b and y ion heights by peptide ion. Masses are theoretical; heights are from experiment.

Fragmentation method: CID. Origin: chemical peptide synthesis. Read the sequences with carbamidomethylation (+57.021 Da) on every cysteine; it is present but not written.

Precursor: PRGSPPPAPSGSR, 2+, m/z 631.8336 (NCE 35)
254.161 ... 28.00 b2
262.151 ... 2.00 y2
311.183 ... 4.00 b3
319.172 ... 4.00 y3
336.177 ... 6.00 y7^2
380.709 ... 8.00 b8^2
384.704 ... 6.00 y8^2
398.215 ... 30.00 b4
406.204 ... 1.00 y4
429.235 ... 2.00 b9^2
433.230 ... 28.00 y9^2
476.746 ... 7.00 y10^2
495.267 ... 4.00 b5
503.257 ... 17.00 y5
505.257 ... 2.00 y11^2
544.778 ... 4.00 b12^2
574.294 ... 17.00 y6
583.307 ... 10.00 y12^2
592.320 ... 13.00 b6
671.347 ... 18.99 y7
689.373 ... 2.00 b7
760.410 ... 46.00 b8
768.400 ... 26.00 y8
865.453 ... 100.00 y9
944.495 ... 2.00 b10
952.485 ... 14.00 y10
1001.516 ... 5.00 b11
1009.506 ... 85.01 y11
1088.548 ... 8.00 b12

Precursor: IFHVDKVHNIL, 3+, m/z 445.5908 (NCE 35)
132.102 ... 4.60 y1
245.186 ... 6.90 y2
261.160 ... 11.49 b2
306.661 ... 1.15 b5^2
359.229 ... 24.13 y3
362.229 ... 3.45 y6^2
370.708 ... 2.30 b6^2
398.219 ... 9.20 b3
419.743 ... 3.45 y7^2
469.277 ... 6.90 y8^2
488.772 ... 8.04 b8^2
496.288 ... 2.30 y4
497.287 ... 5.75 b4
537.806 ... 100.00 y9^2
545.793 ... 33.33 b9^2
595.356 ... 2.30 y5
602.335 ... 95.41 b10^2
611.341 ... 34.47 y10^2
612.314 ... 48.27 b5
838.478 ... 3.45 y7
839.477 ... 1.15 b7
937.547 ... 1.15 y8

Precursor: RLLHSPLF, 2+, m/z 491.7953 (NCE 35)
260.671 ... 2.00 b4^2
270.192 ... 2.00 b2
279.170 ... 4.00 y2
304.187 ... 3.00 b5^2
352.714 ... 11.00 b6^2
376.223 ... 25.00 y3
383.277 ... 6.00 b3
409.256 ... 100.00 b7^2
413.745 ... 2.00 y7^2
463.255 ... 38.99 y4
520.335 ... 24.00 b4
600.314 ... 3.00 y5
607.367 ... 37.01 b5
713.398 ... 1.00 y6
817.504 ... 3.00 b7
826.482 ... 7.00 y7

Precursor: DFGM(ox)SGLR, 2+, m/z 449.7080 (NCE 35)
175.119 ... 7.00 y1
216.632 ... 3.00 y4^2
263.103 ... 29.00 b2
288.203 ... 3.00 y2
290.150 ... 1.00 y5^2
318.660 ... 3.00 y6^2
320.124 ... 6.00 b3
345.224 ... 10.00 y3
392.195 ... 8.00 y7^2
432.257 ... 42.99 y4
467.159 ... 9.00 b4
554.192 ... 5.00 b5
579.292 ... 6.00 y5
611.213 ... 1.00 b6
636.313 ... 100.00 y6
724.297 ... 3.00 b7

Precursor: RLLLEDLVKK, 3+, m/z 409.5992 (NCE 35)
147.113 ... 10.00 y1
244.184 ... 40.99 y4^2
248.684 ... 1.00 b4^2
270.192 ... 9.00 b2
275.208 ... 14.00 y2
301.697 ... 62.01 y5^2
313.205 ... 5.00 b5^2
366.219 ... 13.00 y6^2
370.719 ... 3.00 b6^2
374.276 ... 56.01 y3
383.277 ... 89.99 b3
422.761 ... 6.00 y7^2
427.261 ... 2.00 b7^2
479.303 ... 2.00 y8^2
487.360 ... 28.00 y4
496.361 ... 100.00 b4
535.845 ... 1.00 y9^2
540.842 ... 2.00 b9^2
602.387 ... 60.99 y5
625.403 ... 38.99 b5
731.430 ... 20.00 y6
740.430 ... 41.99 b6
844.514 ... 1.00 y7
853.514 ... 7.00 b7
952.583 ... 10.00 b8

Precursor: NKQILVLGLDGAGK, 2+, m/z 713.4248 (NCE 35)
204.134 ... 1.00 y2
243.145 ... 14.00 b2
275.171 ... 2.00 y3
332.193 ... 24.00 y4
371.204 ... 20.00 b3
447.220 ... 14.00 y5
484.288 ... 25.00 b4
560.304 ... 12.00 y6
592.356 ... 5.00 y12^2
597.372 ... 26.00 b5
611.861 ... 3.00 b12^2
617.325 ... 100.00 y7
656.403 ... 18.99 y13^2
696.440 ... 52.98 b6
730.409 ... 74.02 y8
809.524 ... 56.01 b7
829.478 ... 70.02 y9
866.546 ... 8.00 b8
942.562 ... 99.02 y10
979.630 ... 11.00 b9
1055.646 ... 77.98 y11
1094.657 ... 18.99 b10
1151.678 ... 1.00 b11
1183.704 ... 70.02 y12
1222.715 ... 7.00 b12
1279.737 ... 3.00 b13

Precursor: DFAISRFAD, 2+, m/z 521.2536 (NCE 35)
205.082 ... 5.00 y2
263.103 ... 24.00 b2
334.140 ... 45.00 b3
352.150 ... 7.00 y3
354.687 ... 2.00 y6^2
390.206 ... 7.00 y7^2
419.216 ... 16.00 b7^2
447.224 ... 47.00 b4
454.735 ... 95.02 b8^2
463.740 ... 6.00 y8^2
508.251 ... 11.00 y4
534.256 ... 4.00 b5
595.283 ... 100.00 y5
690.357 ... 16.00 b6
708.367 ... 37.99 y6
779.405 ... 47.00 y7
837.425 ... 16.00 b7
908.462 ... 24.00 b8

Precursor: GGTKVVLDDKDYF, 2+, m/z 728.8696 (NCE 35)
271.668 ... 2.00 b6^2
328.211 ... 2.00 b7^2
329.150 ... 9.00 y2
344.193 ... 4.00 b4
401.666 ... 2.00 y6^2
443.261 ... 25.00 b5
444.177 ... 4.00 y3
458.208 ... 3.00 y7^2
507.743 ... 4.00 y8^2
542.330 ... 31.01 b6
557.277 ... 3.00 y9^2
564.798 ... 34.01 b11^2
572.271 ... 15.00 y4
621.324 ... 10.00 y10^2
646.330 ... 100.00 b12^2
655.414 ... 40.99 b7
671.848 ... 12.00 y11^2
687.298 ... 33.01 y5
700.359 ... 11.00 y12^2
770.441 ... 29.00 b8
802.325 ... 29.00 y6
885.468 ... 18.99 b9
915.409 ... 36.01 y7
1013.563 ... 16.00 b10
1014.478 ... 48.00 y8
1113.546 ... 18.99 y9
1128.589 ... 18.99 b11
1291.653 ... 3.00 b12

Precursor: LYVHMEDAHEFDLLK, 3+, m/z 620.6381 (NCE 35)
260.197 ... 2.00 y2
277.155 ... 15.00 b2
322.665 ... 1.00 b5^2
373.281 ... 13.00 y3
376.223 ... 5.00 b3
451.243 ... 10.00 y7^2
486.761 ... 91.99 y8^2
488.308 ... 4.00 y4
513.282 ... 10.00 b4
544.275 ... 8.00 y9^2
548.748 ... 12.00 b9^2
608.796 ... 28.00 y10^2
613.269 ... 6.00 b10^2
635.376 ... 9.00 y5
644.323 ... 5.00 b5
674.316 ... 24.00 y11^2
686.803 ... 3.00 b11^2
742.846 ... 96.00 y12^2
744.317 ... 31.01 b12^2
764.419 ... 25.00 y6
773.365 ... 4.00 b6
792.380 ... 100.00 y13^2
800.859 ... 27.00 b13^2
857.401 ... 13.00 b14^2
873.911 ... 17.00 y14^2
888.392 ... 41.99 b7
901.478 ... 4.00 y7
959.429 ... 8.00 b8
972.515 ... 2.00 y8
1087.542 ... 1.00 y9
1216.584 ... 2.00 y10
1347.625 ... 3.00 y11

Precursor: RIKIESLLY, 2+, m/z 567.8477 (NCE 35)
182.081 ... 25.37 y1
256.189 ... 1.49 b4^2
270.192 ... 7.46 b2
295.165 ... 29.86 y2
320.711 ... 2.98 b5^2
364.227 ... 5.97 b6^2
398.287 ... 19.40 b3
408.249 ... 1.49 y3
420.769 ... 28.37 b7^2
433.255 ... 1.49 y7^2
477.311 ... 100.00 b8^2
489.797 ... 2.98 y8^2
495.281 ... 2.98 y4
511.371 ... 31.35 b4
624.324 ... 8.95 y5
640.414 ... 26.86 b5
727.446 ... 8.95 b6
737.408 ... 1.49 y6
840.530 ... 53.71 b7
953.614 ... 20.90 b8

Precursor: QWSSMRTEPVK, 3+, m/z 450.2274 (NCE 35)
147.113 ... 8.00 y1
343.234 ... 20.00 y3
365.216 ... 16.00 y6^2
430.737 ... 20.00 y7^2
439.203 ... 24.00 b7^2
474.253 ... 43.99 y8^2
517.769 ... 100.00 y9^2
573.324 ... 4.00 y5
601.785 ... 12.00 b10^2
610.808 ... 8.00 y10^2

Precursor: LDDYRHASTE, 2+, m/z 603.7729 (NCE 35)
229.118 ... 6.00 b2
249.108 ... 22.00 y2
336.140 ... 10.00 y3
344.145 ... 17.00 b3
400.688 ... 8.00 b6^2
407.177 ... 9.00 y4
432.204 ... 39.99 y7^2
436.206 ... 39.99 b7^2
479.723 ... 62.01 b8^2
489.717 ... 100.00 y8^2
507.209 ... 17.00 b4
530.246 ... 46.00 b9^2
544.236 ... 24.00 y5
547.231 ... 37.01 y9^2
663.310 ... 23.00 b5
700.337 ... 20.00 y6
800.369 ... 38.99 b6
863.401 ... 25.00 y7
871.406 ... 72.02 b7
958.438 ... 32.01 b8
978.428 ... 20.00 y8
1059.485 ... 2.00 b9
1093.454 ... 5.00 y9

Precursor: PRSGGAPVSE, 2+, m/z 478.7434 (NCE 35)
148.060 ... 8.00 y1
235.092 ... 56.98 y2
254.161 ... 3.00 b2
312.167 ... 22.00 b7^2
361.701 ... 17.00 b8^2
405.217 ... 58.01 b9^2
431.214 ... 39.99 y4
455.236 ... 4.00 b5
526.273 ... 52.98 b6
623.326 ... 3.00 b7
703.326 ... 3.00 y8
722.394 ... 100.00 b8
809.426 ... 9.00 b9

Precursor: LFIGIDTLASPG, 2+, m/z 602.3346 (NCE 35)
173.092 ... 4.92 y2
260.124 ... 52.44 y3
261.160 ... 9.84 b2
331.161 ... 16.39 y4
374.244 ... 6.56 b3
431.265 ... 4.92 b4
444.245 ... 13.11 y5
544.349 ... 100.00 b5
545.293 ... 67.24 y6
659.376 ... 9.84 b6
660.320 ... 91.80 y7
760.424 ... 14.76 b7
773.404 ... 3.28 y8
830.425 ... 11.47 y9
873.508 ... 29.52 b8
943.509 ... 6.56 y10
944.545 ... 98.34 b9
1031.577 ... 27.88 b10
1090.578 ... 6.56 y11